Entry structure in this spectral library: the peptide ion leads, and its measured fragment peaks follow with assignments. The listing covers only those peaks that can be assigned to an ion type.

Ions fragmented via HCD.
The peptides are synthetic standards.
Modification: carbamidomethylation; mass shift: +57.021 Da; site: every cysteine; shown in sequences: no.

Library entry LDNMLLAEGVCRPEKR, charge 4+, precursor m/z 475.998
157.134  13.70 (internal LA-CO)
175.119  30.81 (y1)
185.129  10.01 (internal LA)
201.123  11.13 (a2)
229.118  8.23 (b2)
230.077  10.02 (internal DN)
303.213  30.71 (y2)
343.161  28.00 (b3)
361.118  9.48 (internal DNM)
423.223  13.22 (y6^2)
446.207  5.69 (a4)
457.175  5.69 (b4-NH3)
472.760  6.49 (y7^2)
474.200  21.01 (b4)
492.753  6.45 (y8-NH3^2)
501.269  76.22 (y8^2)
529.310  8.88 (y4)
556.788  13.49 (y9-H2O^2)
557.279  9.31 (y9-NH3^2)
565.790  61.23 (y9^2)
570.257  7.03 (b5-NH3)
587.285  13.39 (b5)
592.799  8.06 (y10-NH3^2)
601.309  100.00 (y10^2)
657.851  39.48 (y11^2)
714.394  9.19 (y12^2)
Probability correct: 99%

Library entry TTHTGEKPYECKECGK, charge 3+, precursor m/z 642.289
110.071  59.52 (imm H)
129.102  100.00 (y1-H2O)
130.086  27.56 (y1-NH3)
204.133  21.40 (y2)
322.148  20.57 (b3-H2O)
340.162  27.98 (b3)
364.165  31.57 (y3)
441.210  26.27 (b4)
574.925  57.76 (y14^3)
575.256  78.03 (y14^3 isotope)
585.752  19.58 (y9^2)
636.620  35.55 (prec-NH3^3)
742.822  25.61 (y12^2)
743.326  32.01 (y12^2 isotope)
781.333  29.22 (y6)
784.828  16.91 (y13-NH3^2)
793.358  76.76 (y13^2)
861.874  31.37 (y14^2)
910.359  24.57 (y7)
1170.494  61.67 (y9)
Probability correct: 99%